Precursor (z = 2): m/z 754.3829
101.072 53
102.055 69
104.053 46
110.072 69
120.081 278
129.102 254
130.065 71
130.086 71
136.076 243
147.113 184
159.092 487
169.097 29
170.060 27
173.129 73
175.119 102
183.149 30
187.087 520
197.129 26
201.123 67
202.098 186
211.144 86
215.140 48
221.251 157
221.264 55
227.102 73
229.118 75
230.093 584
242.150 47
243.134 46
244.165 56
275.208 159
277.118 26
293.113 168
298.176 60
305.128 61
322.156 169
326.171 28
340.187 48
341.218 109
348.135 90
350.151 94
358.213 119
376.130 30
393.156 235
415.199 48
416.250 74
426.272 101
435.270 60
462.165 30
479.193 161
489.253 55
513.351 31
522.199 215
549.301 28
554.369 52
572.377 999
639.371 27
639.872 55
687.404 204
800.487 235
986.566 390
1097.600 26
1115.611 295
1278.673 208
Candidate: (carb)-WYEWLDPSIKK - 99%
Modifications: carbamylation on the N-terminus
Formula: C73H102N16O19
Calculated mass: 1506.7507 Da
Intensity explained: 67%
Protein: Cell division cycle 5-like protein (CDC5L, Q99459)
Species: Homo sapiens
Precursor neutral mass: 1506.751 Da
Order not shown by the fragments: P7-I9
Fragment annotation:
102.06	imm(E)
129.10	y1-H2O
130.09	y1-NH3
136.08	imm(Y)
147.11	y1
159.09	imm(W)
173.13	int SI-CO
201.12	int SI
202.10	a1
229.12	int LD
230.09	b1
275.21	y2
293.11	int YE
298.18	int PSI
326.17	int LDP
393.16	b2
415.20	int WLD
426.27	int PSIK
479.19	int YEW
522.20	b3
549.30	y9-H2O^2
554.37	y5-H2O
572.38	y5
687.40	y6
800.49	y7
986.57	y8
1097.60	y9-H2O
1115.61	y9
1278.67	y10

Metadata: Source organism: Homo sapiens. The sample: material: bladder tissue; method: LC-MS/MS, Q Exactive HF. The proteins underwent trypsin digestion. MS/MS fragmentation: HCD.